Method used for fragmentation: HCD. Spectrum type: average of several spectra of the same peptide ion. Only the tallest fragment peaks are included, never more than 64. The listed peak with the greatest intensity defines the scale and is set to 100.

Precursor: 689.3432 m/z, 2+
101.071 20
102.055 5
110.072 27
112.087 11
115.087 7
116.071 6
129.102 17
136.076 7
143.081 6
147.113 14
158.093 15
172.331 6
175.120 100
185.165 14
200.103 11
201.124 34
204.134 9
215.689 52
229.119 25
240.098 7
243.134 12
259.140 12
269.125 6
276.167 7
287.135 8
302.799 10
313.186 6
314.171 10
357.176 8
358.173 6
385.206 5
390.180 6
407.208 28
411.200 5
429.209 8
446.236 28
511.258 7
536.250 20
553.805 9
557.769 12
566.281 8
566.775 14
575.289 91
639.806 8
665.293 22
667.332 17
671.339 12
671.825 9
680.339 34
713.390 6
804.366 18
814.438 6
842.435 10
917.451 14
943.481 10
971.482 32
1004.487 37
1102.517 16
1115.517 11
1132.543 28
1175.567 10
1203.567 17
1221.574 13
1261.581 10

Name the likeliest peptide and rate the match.
VEQSLREEMTR
ID confidence: 0.99

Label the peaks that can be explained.
Imm-Q at 101.07; Imm-E at 102.06; Imm-R-NH3 at 112.09; y1-NH3 at 158.09; y1 at 175.12; a2 at 201.12; b2 at 229.12; y2-NH3 at 259.14; y2 at 276.17; b3 at 357.18; y3-NH3 at 390.18; y3 at 407.21; y6++ at 411.20; y8++ at 511.26; y4 at 536.25; y9-H2O++ at 566.28; y9-NH3++ at 566.78; y9++ at 575.29; y10++ at 639.81; y5 at 665.29; p-H2O++ at 680.34; b6 at 713.39; y6-NH3 at 804.37; a7 at 814.44; b7 at 842.44; y7-NH3 at 917.45; a8 at 943.48; b8 at 971.48; y8-NH3 at 1004.49; b9 at 1102.52; y9-NH3 at 1132.54; a10 at 1175.57; b10 at 1203.57; y10-NH3 at 1261.58

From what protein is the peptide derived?
3-oxo-tetronate 4-phosphate decarboxylase (otnC, Q46890), residues 7 to 17.

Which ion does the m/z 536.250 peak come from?
The m/z 536.250 peak is y4, meaning the last 4 residues (EMTR), charge 1+.

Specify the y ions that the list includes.
y1, y2, y3, y4, y5, y6, y8, y9 and y10.